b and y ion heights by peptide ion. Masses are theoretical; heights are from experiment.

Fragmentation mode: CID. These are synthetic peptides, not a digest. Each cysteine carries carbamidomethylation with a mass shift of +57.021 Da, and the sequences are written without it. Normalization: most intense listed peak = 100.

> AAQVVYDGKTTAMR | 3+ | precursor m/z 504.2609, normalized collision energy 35
1141.567 → 1 <y10> / 1134.579 → 1 <b11> / 1042.499 → 1 <y9> /
1033.531 → 1 <b10> / 932.484 → 1 <b9> / 879.435 → 1 <y8> /
804.389 → 1 <b8> / 764.408 → 1 <y7> / 747.367 → 4 <b7> /
720.369 → 6 <y13++> / 707.387 → 1 <y6> / 684.851 → 100 <y12++> /
668.832 → 1 <b13++> / 632.340 → 4 <b6> / 620.821 → 96 <y11++> /
603.312 → 3 <b12++> / 579.292 → 6 <y5> / 571.287 → 60 <y10++> /
567.793 → 1 <b11++> / 521.753 → 31 <y9++> / 517.269 → 3 <b10++> /
478.244 → 7 <y4> / 469.277 → 21 <b5> / 466.745 → 4 <b9++> /
440.221 → 8 <y8++> / 382.708 → 13 <y7++> / 377.197 → 5 <y3> /
370.208 → 19 <b4> / 354.197 → 1 <y6++> / 306.159 → 2 <y2> /
290.150 → 2 <y5++> / 271.140 → 16 <b3> / 239.626 → 1 <y4++> /
189.102 → 1 <y3++> / 175.119 → 3 <y1> / 143.081 → 1 <b2>

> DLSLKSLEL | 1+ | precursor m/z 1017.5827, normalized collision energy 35
902.556 → 23 <y8> / 886.488 → 100 <b8> / 789.472 → 15 <y7> /
757.445 → 49 <b7> / 702.440 → 14 <y6> / 644.361 → 28 <b6> /
589.356 → 21 <y5> / 557.329 → 14 <b5> / 461.261 → 1 <y4> /
429.234 → 9 <b4> / 374.229 → 1 <y3> / 316.150 → 5 <b3>

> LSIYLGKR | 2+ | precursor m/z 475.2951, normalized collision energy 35
836.499 → 13 <y7> / 775.471 → 2 <b7> / 749.467 → 39 <y6> /
647.376 → 1 <b6> / 636.383 → 100 <y5> / 590.355 → 3 <b5> /
477.271 → 1 <b4> / 473.319 → 1 <y4> / 418.753 → 70 <y7++> /
388.239 → 1 <b7++> / 375.237 → 81 <y6++> / 360.235 → 49 <y3> /
318.695 → 12 <y5++> / 314.207 → 5 <b3> / 303.214 → 4 <y2> /
237.163 → 1 <y4++> / 201.123 → 12 <b2> / 175.119 → 15 <y1>

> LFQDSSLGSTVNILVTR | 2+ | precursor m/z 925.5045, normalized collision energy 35
1675.890 → 3 <b16> / 1589.849 → 1 <y15> / 1574.842 → 8 <b15> /
1475.774 → 11 <b14> / 1461.791 → 8 <y14> / 1362.690 → 19 <b13> /
1346.764 → 10 <y13> / 1259.732 → 13 <y12> / 1249.606 → 3 <b12> /
1172.700 → 22 <y11> / 1135.563 → 4 <b11> / 1059.616 → 100 <y10> /
1036.495 → 4 <b10> / 1002.594 → 28 <y9> / 935.447 → 2 <b9> /
915.562 → 20 <y8> / 868.963 → 4 <y16++> / 848.415 → 11 <b8> /
814.515 → 21 <y7> / 795.428 → 17 <y15++> / 791.393 → 21 <b7> /
731.399 → 2 <y14++> / 715.446 → 29 <y6> / 678.309 → 7 <b6> /
630.370 → 1 <y12++> / 601.403 → 7 <y5> / 591.277 → 3 <b5> /
530.311 → 1 <y10++> / 504.245 → 4 <b4> / 488.319 → 33 <y4> /
458.285 → 1 <y8++> / 389.218 → 3 <b3> / 375.235 → 15 <y3> /
276.167 → 8 <y2> / 261.160 → 1 <b2>

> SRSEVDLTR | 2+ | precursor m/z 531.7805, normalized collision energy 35
888.442 → 10 <b8> / 819.421 → 31 <y7> / 787.394 → 13 <b7> /
732.389 → 6 <y6> / 674.310 → 100 <b6> / 603.346 → 18 <y5> /
559.283 → 5 <b5> / 504.278 → 10 <y4> / 488.265 → 3 <y8++> /
460.215 → 12 <b4> / 444.725 → 2 <b8++> / 410.214 → 1 <y7++> /
394.201 → 1 <b7++> / 389.251 → 80 <y3> / 337.659 → 1 <b6++> /
331.172 → 2 <b3> / 302.177 → 1 <y5++> / 280.145 → 1 <b5++> /
276.167 → 2 <y2> / 244.140 → 4 <b2> / 175.119 → 10 <y1>

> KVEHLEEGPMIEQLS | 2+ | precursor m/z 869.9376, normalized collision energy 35
1610.773 → 1 <y14> / 1520.741 → 1 <b13> / 1511.705 → 1 <y13> /
1392.683 → 6 <b12> / 1382.662 → 2 <y12> / 1263.640 → 13 <b11> /
1245.603 → 2 <y11> / 1150.556 → 5 <b10> / 1132.519 → 3 <y10> /
1019.516 → 1 <b9> / 1003.477 → 3 <y9> / 922.463 → 4 <b8> /
874.434 → 1 <y8> / 865.441 → 1 <b7> / 817.416 → 100 <b14++> /
817.412 → 100 <y7> / 760.874 → 36 <b13++> / 756.356 → 1 <y13++> /
736.399 → 5 <b6> / 720.360 → 1 <y6> / 696.845 → 4 <b12++> /
632.324 → 5 <b11++> / 607.356 → 6 <b5> / 589.319 → 1 <y5> /
510.261 → 1 <b9++> / 494.272 → 2 <b4> / 476.235 → 1 <y4> /
433.224 → 1 <b7++> / 357.213 → 1 <b3> / 347.193 → 1 <y3>

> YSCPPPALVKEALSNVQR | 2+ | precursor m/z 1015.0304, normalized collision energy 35
1865.990 → 1 <y17> / 1854.942 → 1 <b17> / 1778.958 → 1 <y16> /
1726.883 → 1 <b16> / 1627.815 → 1 <b15> / 1618.927 → 9 <y15> /
1521.875 → 12 <y14> / 1513.772 → 1 <b14> / 1426.740 → 4 <b13> /
1424.822 → 9 <y13> / 1327.769 → 1 <y12> / 1313.656 → 2 <b12> /
1256.732 → 9 <y11> / 1242.619 → 2 <b11> / 1143.648 → 10 <y10> /
1113.576 → 1 <b10> / 1044.580 → 13 <y9> / 985.481 → 3 <b9> /
933.499 → 4 <y17++> / 916.485 → 9 <y8> / 889.983 → 19 <y16++> /
886.413 → 2 <b8> / 863.945 → 1 <b16++> / 814.411 → 1 <b15++> /
809.967 → 100 <y15++> / 787.442 → 8 <y7> / 773.329 → 2 <b7> /
761.441 → 19 <y14++> / 757.390 → 1 <b14++> / 716.405 → 5 <y6> /
713.874 → 1 <b13++> / 712.915 → 8 <y13++> / 702.292 → 1 <b6> /
664.388 → 1 <y12++> / 657.332 → 1 <b12++> / 605.239 → 1 <b5> /
603.321 → 4 <y5> / 572.328 → 1 <y10++> / 557.292 → 1 <b10++> /
516.289 → 2 <y4> / 508.186 → 1 <b4> / 411.133 → 1 <b3> /
402.246 → 1 <y3> / 303.178 → 1 <y2>

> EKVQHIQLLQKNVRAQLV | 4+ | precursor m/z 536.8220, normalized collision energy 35
1217.700 → 1 <b10> / 1089.641 → 1 <b9> / 1055.632 → 1 <y9> /
976.557 → 1 <b8> / 957.555 → 4 <b16++> / 944.068 → 1 <y16++> /
927.573 → 1 <y8> / 893.526 → 1 <b15++> / 863.473 → 1 <b7> /
858.007 → 1 <b14++> / 830.504 → 5 <y14++> / 799.478 → 17 <y7> /
779.957 → 1 <b13++> / 761.975 → 8 <y13++> / 735.415 → 1 <b6> /
705.433 → 34 <y12++> / 685.436 → 7 <y6> / 673.401 → 8 <b11++> /
641.404 → 15 <y11++> / 638.706 → 27 <b16+++> / 629.714 → 24 <y16+++> /
622.331 → 6 <b5> / 609.354 → 7 <b10++> / 596.692 → 12 <y15+++> /
596.020 → 5 <b15+++> / 586.367 → 11 <y5> / 584.862 → 7 <y10++> /
572.341 → 2 <b14+++> / 554.005 → 10 <y14+++> / 545.324 → 4 <b9++> /
528.320 → 100 <y9++> / 520.307 → 2 <b13+++> / 508.319 → 21 <y13+++> /
488.782 → 3 <b8++> / 470.624 → 11 <y12+++> / 464.290 → 5 <y8++> /
449.270 → 3 <b11+++> / 432.240 → 2 <b7++> / 430.266 → 2 <y4> /
427.938 → 1 <y11+++> / 400.243 → 12 <y7++> / 390.244 → 1 <y10+++> /
368.211 → 1 <b6++> / 359.229 → 9 <y3> / 357.213 → 1 <b3> /
343.221 → 1 <y6++> / 309.863 → 1 <y8+++> / 258.145 → 1 <b2> /
243.140 → 1 <b4++> / 231.170 → 7 <y2> / 208.115 → 1 <b5+++>

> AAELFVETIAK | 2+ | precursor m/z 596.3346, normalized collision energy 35
1120.625 → 1 <y10> / 1049.588 → 14 <y9> / 1045.556 → 9 <b10> /
974.519 → 7 <b9> / 920.545 → 33 <y8> / 861.435 → 8 <b8> /
807.461 → 100 <y7> / 760.388 → 22 <b7> / 660.393 → 75 <y6> /
631.345 → 23 <b6> / 561.324 → 45 <y5> / 560.816 → 4 <y10++> /
532.277 → 40 <b5> / 525.297 → 23 <y9++> / 460.776 → 1 <y8++> /
432.282 → 34 <y4> / 404.234 → 2 <y7++> / 385.208 → 28 <b4> /
331.234 → 8 <y3> / 281.166 → 1 <y5++> / 272.124 → 20 <b3> /
218.150 → 8 <y2>

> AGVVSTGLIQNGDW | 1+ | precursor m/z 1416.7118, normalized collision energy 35
1345.675 → 4 <y13> / 1288.653 → 4 <y12> / 1212.622 → 100 <b13> /
1189.585 → 23 <y11> / 1097.595 → 17 <b12> / 1090.516 → 67 <y10> /
1040.573 → 30 <b11> / 1003.484 → 31 <y9> / 926.531 → 31 <b10> /
902.437 → 25 <y8> / 845.415 → 6 <y7> / 798.472 → 51 <b9> /
732.331 → 23 <y6> / 685.388 → 18 <b8> / 619.247 → 24 <y5> /
572.304 → 1 <b7> / 515.282 → 1 <b6> / 491.188 → 3 <y4> /
414.235 → 1 <b5>

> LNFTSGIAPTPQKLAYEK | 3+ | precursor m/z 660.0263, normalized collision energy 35
1603.869 → 1 <y15> / 1468.816 → 1 <b14> / 1358.768 → 1 <y12> /
1245.684 → 1 <y11> / 1227.637 → 1 <b12> / 1174.647 → 1 <y10> /
1099.578 → 1 <b11> / 1077.594 → 1 <y9> / 1002.525 → 1 <b10> /
976.546 → 1 <y8> / 916.483 → 2 <b17++> / 901.478 → 1 <b9> /
851.962 → 2 <b16++> / 804.425 → 12 <b8> / 802.438 → 97 <y15++> /
770.430 → 1 <b15++> / 751.914 → 100 <y14++> / 733.388 → 2 <b7> /
708.398 → 51 <y13++> / 679.888 → 11 <y12++> / 678.370 → 1 <b13++> /
623.346 → 30 <y11++> / 623.340 → 30 <y5> / 620.304 → 1 <b6> /
587.827 → 15 <y10++> / 563.282 → 3 <b5> / 539.301 → 1 <y9++> /
510.256 → 2 <y4> / 488.777 → 4 <y8++> / 476.250 → 6 <b4> /
440.250 → 1 <y7++> / 439.219 → 1 <y3> / 376.221 → 2 <y6++> /
375.203 → 10 <b3> / 312.174 → 1 <y5++> / 276.155 → 1 <y2> /
228.134 → 19 <b2>

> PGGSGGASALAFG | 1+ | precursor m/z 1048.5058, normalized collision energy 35
973.474 → 100 <b12> / 951.453 → 7 <y12> / 894.432 → 13 <y11> /
837.410 → 2 <y10> / 826.405 → 73 <b11> / 755.368 → 51 <b10> /
750.378 → 7 <y9> / 693.357 → 9 <y8> / 642.284 → 15 <b9> /
636.335 → 9 <y7> / 571.247 → 7 <b8> / 565.298 → 4 <y6> /
484.215 → 14 <b7> / 478.266 → 1 <y5> / 413.178 → 5 <b6> /
407.229 → 2 <y4> / 356.156 → 1 <b5> / 299.135 → 1 <b4>

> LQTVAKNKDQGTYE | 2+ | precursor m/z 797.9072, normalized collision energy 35
1353.664 → 53 <y12> / 1284.691 → 11 <b12> / 1252.617 → 22 <y11> /
1183.643 → 5 <b11> / 1153.548 → 100 <y10> / 1126.621 → 21 <b10> /
1082.511 → 65 <y9> / 998.563 → 87 <b9> / 954.416 → 76 <y8> /
883.536 → 29 <b8> / 840.373 → 9 <y7> / 755.441 → 16 <b7> /
741.365 → 25 <y13++> / 724.381 → 99 <b13++> / 712.278 → 6 <y6> /
677.336 → 98 <y12++> / 642.849 → 11 <b12++> / 641.398 → 15 <b6> /
626.812 → 10 <y11++> / 597.251 → 64 <y5> / 577.278 → 12 <y10++> /
541.759 → 2 <y9++> / 513.303 → 17 <b5> / 499.785 → 3 <b9++> /
469.193 → 16 <y4> / 442.272 → 14 <b8++> / 442.266 → 14 <b4> /
412.171 → 5 <y3> / 343.198 → 21 <b3> / 311.124 → 19 <y2> /
242.150 → 23 <b2>

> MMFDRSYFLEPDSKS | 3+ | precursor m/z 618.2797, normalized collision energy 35
1619.687 → 1 <b13> / 1320.575 → 6 <b10> / 1191.533 → 5 <b9> /
1172.547 → 1 <y10> / 1085.515 → 1 <y9> / 1078.448 → 9 <b8> /
931.380 → 10 <b7> / 922.452 → 7 <y8> / 874.395 → 10 <b14++> /
861.396 → 27 <y14++> / 810.347 → 5 <b13++> / 795.875 → 100 <y13++> /
775.383 → 15 <y7> / 768.317 → 2 <b6> / 766.831 → 5 <b12++> /
722.341 → 4 <y12++> / 709.318 → 1 <b11++> / 681.285 → 2 <b5> /
664.828 → 3 <y11++> / 662.299 → 23 <y6> / 660.791 → 36 <b10++> /
596.270 → 11 <b9++> / 543.261 → 2 <y9++> / 539.728 → 8 <b8++> /
533.257 → 73 <y5> / 525.184 → 1 <b4> / 466.194 → 4 <b7++> /
461.729 → 4 <y8++> / 436.204 → 2 <y4> / 410.157 → 3 <b3> /
388.195 → 4 <y7++> / 384.662 → 1 <b6++> / 341.146 → 1 <b5++> /
331.653 → 1 <y6++> / 321.177 → 7 <y3> / 267.132 → 9 <y5++> /
263.088 → 5 <b2> / 234.145 → 1 <y2>